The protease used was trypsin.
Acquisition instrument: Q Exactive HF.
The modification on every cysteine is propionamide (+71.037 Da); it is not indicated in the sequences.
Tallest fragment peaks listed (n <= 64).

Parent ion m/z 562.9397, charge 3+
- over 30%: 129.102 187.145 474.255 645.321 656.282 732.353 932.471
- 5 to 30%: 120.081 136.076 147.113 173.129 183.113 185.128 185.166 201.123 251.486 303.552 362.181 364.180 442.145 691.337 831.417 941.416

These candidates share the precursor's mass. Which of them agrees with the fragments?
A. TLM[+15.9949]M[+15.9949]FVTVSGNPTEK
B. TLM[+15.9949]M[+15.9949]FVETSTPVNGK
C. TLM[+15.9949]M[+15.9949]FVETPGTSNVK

Selected: A, TLM[+15.9949]M[+15.9949]FVTVSGNPTEK. Matched b and y ions: 7 for A, 4 for B and 4 for C.

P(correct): 0.99
Annotated peaks:
120.081  imm F
129.102  y(1)-H2O
147.113  y(1)
173.129  int. VT-CO
183.113  int. VT-H2O
187.145  a(2)
201.123  int. VT
442.145  int. M[+15.9949]M[+15.9949]F
474.255  y(4)
645.321  y(6)
656.282  b(5)
732.353  y(7)
831.417  y(8)
932.471  y(9)